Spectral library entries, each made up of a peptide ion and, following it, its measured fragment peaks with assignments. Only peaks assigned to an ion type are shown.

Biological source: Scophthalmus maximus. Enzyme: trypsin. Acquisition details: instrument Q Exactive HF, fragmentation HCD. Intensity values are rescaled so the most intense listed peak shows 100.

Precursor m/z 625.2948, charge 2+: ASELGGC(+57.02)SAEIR
mass 131.0815 relInt 9 label a2
mass 141.0662 relInt 12 label b2-H2O
mass 159.0760 relInt 15 label b2
mass 175.1188 relInt 21 label y1
mass 270.1082 relInt 35 label b3-H2O
mass 288.1199 relInt 21 label b3
mass 288.2039 relInt 10 label y2
mass 312.1561 relInt 19 label int. SEL-H2O
mass 330.1658 relInt 8 label int. SEL
mass 575.3120 relInt 15 label y5
mass 616.3010 relInt 16 label p-H2O^2+
mass 735.3478 relInt 11 label y6
mass 792.3696 relInt 25 label y7
mass 849.3889 relInt 100 label y8
mass 962.4727 relInt 26 label y9
ID confidence: confident

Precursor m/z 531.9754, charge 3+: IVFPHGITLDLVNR
mass 110.0715 relInt 31 label imm. H
mass 120.0809 relInt 31 label imm. F
mass 175.1196 relInt 24 label y1
mass 185.1651 relInt 69 label a2
mass 195.0872 relInt 10 label int. HG
mass 213.1609 relInt 25 label b2
mass 235.1196 relInt 14 label int. PH
mass 388.2346 relInt 13 label y3
mass 501.3134 relInt 32 label y4
mass 569.3229 relInt 100 label y10^2+
mass 608.8436 relInt 25 label y11-H2O^2+
mass 616.3420 relInt 35 label y5
mass 617.8507 relInt 38 label y11^2+
mass 682.8787 relInt 12 label y12-NH3^2+
mass 691.3833 relInt 36 label y12^2+
mass 729.4300 relInt 13 label y6
mass 740.9208 relInt 14 label y13^2+
mass 830.4832 relInt 24 label y7
mass 1000.5910 relInt 32 label y9
mass 1137.6315 relInt 11 label y10
ID confidence: confident

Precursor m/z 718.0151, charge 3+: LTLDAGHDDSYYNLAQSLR
mass 110.0711 relInt 4 label imm. H
mass 136.0756 relInt 100 label imm. Y
mass 175.1190 relInt 13 label y1
mass 187.1439 relInt 28 label a2
mass 197.1289 relInt 6 label b2-H2O
mass 215.1389 relInt 21 label b2
mass 278.1135 relInt 10 label int. YN
mass 288.2034 relInt 4 label y2
mass 375.2354 relInt 14 label y3
mass 503.2929 relInt 35 label y4
mass 574.3306 relInt 82 label y5
mass 687.4167 relInt 34 label y6
mass 733.3163 relInt 6 label b13^2+
mass 784.4305 relInt 5 label y7-NH3
mass 791.3633 relInt 5 label y13^2+
mass 801.4579 relInt 47 label y7
mass 855.3994 relInt 11 label y15^2+
mass 904.3965 relInt 6 label y16-NH3^2+
mass 912.9144 relInt 10 label y16^2+
mass 938.4235 relInt 5 label b9
mass 947.4924 relInt 5 label y8-NH3
mass 960.9433 relInt 8 label y17-NH3^2+
mass 961.4404 relInt 11 label y17-NH3^2+ 13C
mass 964.5216 relInt 20 label y8
mass 969.4528 relInt 21 label y17^2+
mass 1007.4454 relInt 9 label b10-H2O
mass 1011.4711 relInt 8 label y18-NH3^2+
mass 1019.9792 relInt 10 label y18^2+
mass 1025.4557 relInt 20 label b10
mass 1127.5905 relInt 6 label y9
mass 1170.5027 relInt 17 label b11-H2O
mass 1188.5143 relInt 28 label b11
mass 1351.5801 relInt 9 label b12
mass 1465.6219 relInt 11 label b13
ID confidence: confident

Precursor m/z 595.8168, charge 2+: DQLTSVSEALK
mass 129.1026 relInt 12 label y1-H2O
mass 130.0863 relInt 3 label y1-NH3
mass 147.1129 relInt 8 label y1
mass 157.1335 relInt 10 label int. AL-CO
mass 185.1289 relInt 17 label int. AL
mass 187.1449 relInt 4 label int. LT-CO
mass 199.0717 relInt 3 label int. SE-H2O
mass 215.1396 relInt 7 label int. LT
mass 216.0981 relInt 7 label a2
mass 217.0820 relInt 2 label int. SE
mass 226.0824 relInt 12 label b2-H2O
mass 227.0657 relInt 20 label b2-NH3
mass 244.0929 relInt 100 label b2
mass 260.1971 relInt 4 label y2
mass 288.1190 relInt 3 label int. SEA
mass 331.2345 relInt 6 label y3
mass 340.1503 relInt 4 label b3-NH3
mass 357.1778 relInt 13 label b3
mass 458.2260 relInt 4 label b4
mass 529.2963 relInt 3 label y5-H2O
mass 547.3079 relInt 17 label y5
mass 586.8125 relInt 3 label p-H2O^2+
mass 646.3763 relInt 11 label y6
mass 733.4099 relInt 42 label y7
mass 816.4456 relInt 3 label y8-H2O
mass 834.4565 relInt 77 label y8
mass 929.5247 relInt 7 label y9-H2O
mass 947.5405 relInt 56 label y9
ID confidence: confident

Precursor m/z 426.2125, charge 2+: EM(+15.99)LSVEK
mass 129.1021 relInt 83 label y1-H2O
mass 130.0863 relInt 65 label y1-NH3
mass 147.1128 relInt 100 label y1
mass 213.0877 relInt 15 label b2-CH4SO
mass 258.1451 relInt 41 label y2-H2O
mass 259.0748 relInt 80 label b2-H2O
mass 276.1555 relInt 44 label y2
mass 372.1603 relInt 18 label b3-H2O
mass 375.2231 relInt 22 label y3
mass 417.6950 relInt 23 label p-NH3^2+
mass 462.2559 relInt 82 label y4
mass 575.3419 relInt 98 label y5
ID confidence: confident